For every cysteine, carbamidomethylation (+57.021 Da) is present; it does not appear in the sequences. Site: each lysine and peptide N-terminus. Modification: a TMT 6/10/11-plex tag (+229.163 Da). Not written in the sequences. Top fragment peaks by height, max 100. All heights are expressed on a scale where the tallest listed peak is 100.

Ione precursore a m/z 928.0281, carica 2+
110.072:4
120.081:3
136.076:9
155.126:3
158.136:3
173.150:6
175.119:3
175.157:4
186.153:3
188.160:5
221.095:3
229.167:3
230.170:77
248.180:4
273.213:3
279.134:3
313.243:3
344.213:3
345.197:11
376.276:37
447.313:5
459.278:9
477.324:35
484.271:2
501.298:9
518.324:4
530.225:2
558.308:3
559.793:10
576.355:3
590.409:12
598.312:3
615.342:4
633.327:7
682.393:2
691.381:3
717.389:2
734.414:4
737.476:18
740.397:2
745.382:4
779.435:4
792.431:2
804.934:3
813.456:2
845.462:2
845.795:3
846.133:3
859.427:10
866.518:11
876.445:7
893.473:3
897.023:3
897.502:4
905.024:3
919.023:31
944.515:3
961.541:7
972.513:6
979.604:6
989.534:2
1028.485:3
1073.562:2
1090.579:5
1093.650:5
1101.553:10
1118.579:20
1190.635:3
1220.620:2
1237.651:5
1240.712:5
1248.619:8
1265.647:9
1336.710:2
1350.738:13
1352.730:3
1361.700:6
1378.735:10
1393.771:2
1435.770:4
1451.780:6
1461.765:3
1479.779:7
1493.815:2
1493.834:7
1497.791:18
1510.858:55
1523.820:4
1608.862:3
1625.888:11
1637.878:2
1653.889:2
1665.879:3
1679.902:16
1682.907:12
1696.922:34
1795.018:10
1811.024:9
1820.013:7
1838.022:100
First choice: DRNFNIEFITK 99%
Modifications: only the fixed ones
Intensity explained: 56%
Bond coverage: 10 of 10
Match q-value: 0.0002
Order not fixed by the main ion series: none
Assignments: 230.170 = intact tag, 1510.858 = y10, 376.276 = y1, 477.324 = y2, 919.023 = p-18(2+), 1118.579 = b7, 737.476 = y4, 1350.738 = a9, 590.409 = y3, 866.518 = y5, 345.197 = b1, 1101.553 = b7-17, 559.793 = b7(2+), 1378.735 = b9, 859.427 = b5-17, 1265.647 = b8, 501.298 = b2, 1248.619 = b8-17, 961.541 = a6, 876.445 = b5, 1493.834 = y10-17, 633.327 = b8(2+), 1479.779 = b10, 979.604 = y6, 972.513 = b6-17, 1451.780 = a10, 1361.700 = b9-17, 1090.579 = a7, 1093.650 = y7, 1237.651 = a8, 1240.712 = y8, 615.342 = b3, 745.382 = b4-17, 598.312 = b3-17, 120.081 = imm F, 1461.765 = b10-18, 484.271 = b2-17, 989.534 = b6, 740.397 = b10(2+)

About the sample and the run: Sample from Staphylococcus aureus. The sample: tmt mix: ticagrelor doses and temperatures (2D thermal proteome profiling). The peptides come from proteins digested with trypsin. Source instrument: Q Exactive.